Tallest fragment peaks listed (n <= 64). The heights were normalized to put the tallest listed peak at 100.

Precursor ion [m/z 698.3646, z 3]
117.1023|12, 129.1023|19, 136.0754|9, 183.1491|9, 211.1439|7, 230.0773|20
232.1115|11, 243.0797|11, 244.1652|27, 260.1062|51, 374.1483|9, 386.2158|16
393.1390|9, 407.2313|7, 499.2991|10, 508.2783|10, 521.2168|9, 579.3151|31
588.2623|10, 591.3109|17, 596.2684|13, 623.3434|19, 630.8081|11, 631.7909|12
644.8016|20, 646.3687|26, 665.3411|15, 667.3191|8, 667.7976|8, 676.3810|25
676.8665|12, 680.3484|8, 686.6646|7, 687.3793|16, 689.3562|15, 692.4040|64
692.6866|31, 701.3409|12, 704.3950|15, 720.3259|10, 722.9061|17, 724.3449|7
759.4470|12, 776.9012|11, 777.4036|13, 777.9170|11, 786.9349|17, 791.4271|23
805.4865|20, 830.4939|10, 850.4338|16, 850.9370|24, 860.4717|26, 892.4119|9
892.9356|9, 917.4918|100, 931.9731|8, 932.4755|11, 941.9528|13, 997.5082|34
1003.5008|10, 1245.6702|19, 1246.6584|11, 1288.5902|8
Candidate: VC(+57.02)NFQAKPDDLILATYPK 99%
PTMs: carbamidomethylation on C2 | Calculated mass: 2092.0663 Da | Matched intensity: 58% | Neutral mass: 2092.072 Da | Residues the ladder does not order: P8-D10, P17-K18
Fragment assignments:
  129.1023 y1-H2O
  136.0754 imm(Y)
  232.1115 a2
  244.1652 y2
  260.1062 b2
  374.1483 b3
  407.2313 y3
  508.2783 y4
  521.2168 b4
  579.3151 y5
  588.2623 b10++
  623.3434 y11++
  644.8016 b11++
  665.3411 y17+++
  687.3793 y12++
  692.4040 y6
  692.6866 p-NH3+++
  701.3409 b12++
  720.3259 b6
  722.9061 y13++
  777.9170 y14-H2O++
  786.9349 y14++
  805.4865 y7
  860.4717 y15++
  917.4918 y16++
  997.5082 y17++
  1245.6702 y11
  1288.5902 b11

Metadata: Recorded for this sample: run type: standard. The method of fragmentation was HCD. These are synthetic peptides, not a digest.